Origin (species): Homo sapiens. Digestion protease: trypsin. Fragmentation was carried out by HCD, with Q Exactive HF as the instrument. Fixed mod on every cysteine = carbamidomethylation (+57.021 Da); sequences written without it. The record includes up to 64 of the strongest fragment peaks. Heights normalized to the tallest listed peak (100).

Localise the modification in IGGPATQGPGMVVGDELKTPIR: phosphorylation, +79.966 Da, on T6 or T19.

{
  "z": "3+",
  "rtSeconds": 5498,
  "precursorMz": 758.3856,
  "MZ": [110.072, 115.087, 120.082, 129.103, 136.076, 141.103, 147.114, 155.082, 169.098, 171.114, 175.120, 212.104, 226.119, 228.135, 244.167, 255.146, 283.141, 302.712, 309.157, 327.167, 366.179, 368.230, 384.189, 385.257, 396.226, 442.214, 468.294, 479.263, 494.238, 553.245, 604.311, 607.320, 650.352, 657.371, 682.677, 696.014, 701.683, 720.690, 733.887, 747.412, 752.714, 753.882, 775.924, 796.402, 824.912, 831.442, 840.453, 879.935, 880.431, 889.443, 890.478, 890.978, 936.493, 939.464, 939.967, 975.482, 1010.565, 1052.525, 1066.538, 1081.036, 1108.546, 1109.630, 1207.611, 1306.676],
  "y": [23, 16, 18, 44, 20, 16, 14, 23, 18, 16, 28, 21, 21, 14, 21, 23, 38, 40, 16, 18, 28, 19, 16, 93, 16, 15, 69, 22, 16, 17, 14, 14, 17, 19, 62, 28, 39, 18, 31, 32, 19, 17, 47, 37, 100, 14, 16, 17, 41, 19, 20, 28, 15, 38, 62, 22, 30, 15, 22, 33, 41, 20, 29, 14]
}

Ion evidence (y14^2 at 796.402, y15^2 at 824.912 and y9 at 1108.546) fits T19, not T6. The modification resides on T19; written in full, IGGPATQGPGMVVGDELKT(ph)PIR.

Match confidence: 99%
Fragment ions: y1 = 175.120; y3 = 385.257; y7 = 936.493; y9 = 1108.546; y10 = 1207.611; y10^2 = 604.311; y11 = 1306.676; y14^2 = 796.402; y15^2 = 824.912; y17^2 = 939.464; y19^3 = 682.677; y20^3 = 701.683; y21^3 = 720.690; b2 = 171.114; b3 = 228.135; b5 = 396.226; b12 = 1066.538; y3-NH3 = 368.230; y4-H3PO4 = 468.294; y9-H3PO4 = 1010.565; y10-H3PO4 = 1109.630; y14-H3PO4^2 = 747.412; y15-H3PO4^2 = 775.924; y16-H2O^2 = 879.935; y16-NH3^2 = 880.431; y17-H3PO4^2 = 890.478; b6-H2O = 479.263; b7-H2O = 607.320; precursor-NH3^3 = 752.714; internal PA-CO = 141.103; internal GP = 155.082; internal PA = 169.098; internal GGP = 212.104; internal GPA = 226.119; internal QGP = 283.141; internal GPAT = 327.167; internal TQGP = 384.189; y17-H3PO4^2 iso1 = 890.978; y17^2 iso1 = 939.967